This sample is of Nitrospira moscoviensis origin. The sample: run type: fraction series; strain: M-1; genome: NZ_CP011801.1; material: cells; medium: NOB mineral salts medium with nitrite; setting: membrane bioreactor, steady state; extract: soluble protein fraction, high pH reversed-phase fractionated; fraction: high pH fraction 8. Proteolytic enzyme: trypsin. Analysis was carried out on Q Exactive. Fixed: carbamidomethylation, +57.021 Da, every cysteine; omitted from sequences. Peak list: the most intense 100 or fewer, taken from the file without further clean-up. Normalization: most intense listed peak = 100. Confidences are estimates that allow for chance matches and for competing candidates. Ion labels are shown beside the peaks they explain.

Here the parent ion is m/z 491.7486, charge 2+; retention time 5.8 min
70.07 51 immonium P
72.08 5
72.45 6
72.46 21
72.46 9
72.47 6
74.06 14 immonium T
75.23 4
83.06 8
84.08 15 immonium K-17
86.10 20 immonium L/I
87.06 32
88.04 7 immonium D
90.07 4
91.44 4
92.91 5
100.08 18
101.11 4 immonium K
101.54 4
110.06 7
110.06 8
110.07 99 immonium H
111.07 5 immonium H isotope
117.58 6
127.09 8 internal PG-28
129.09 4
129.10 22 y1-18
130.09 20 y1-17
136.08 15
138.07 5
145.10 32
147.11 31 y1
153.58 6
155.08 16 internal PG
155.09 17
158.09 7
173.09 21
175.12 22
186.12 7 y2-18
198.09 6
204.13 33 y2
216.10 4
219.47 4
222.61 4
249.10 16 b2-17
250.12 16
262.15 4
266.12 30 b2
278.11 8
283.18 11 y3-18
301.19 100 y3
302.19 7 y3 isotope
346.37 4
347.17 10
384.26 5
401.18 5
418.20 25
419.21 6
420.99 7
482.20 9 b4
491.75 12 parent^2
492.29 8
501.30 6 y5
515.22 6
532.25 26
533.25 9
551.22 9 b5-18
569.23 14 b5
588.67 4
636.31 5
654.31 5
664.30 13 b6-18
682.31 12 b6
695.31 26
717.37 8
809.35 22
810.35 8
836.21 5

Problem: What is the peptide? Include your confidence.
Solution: HQTDSLPGK
Confidence in the match: 99%

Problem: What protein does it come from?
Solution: Putative Nitrite oxidoreductase, alpha subunit (NITMOv2_4033, A0A0K2GIJ5), residues 1065 to 1073; the same sequence is also encoded elsewhere (other genes: 4).

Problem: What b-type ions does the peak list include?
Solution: b2, b4, b5 and b6.

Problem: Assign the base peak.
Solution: The signal at m/z 301.19 corresponds to y3, namely the last 3 residues (PGK), charge 1+.

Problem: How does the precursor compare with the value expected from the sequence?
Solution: Theoretical m/z 491.7513; mass error -5.4 ppm.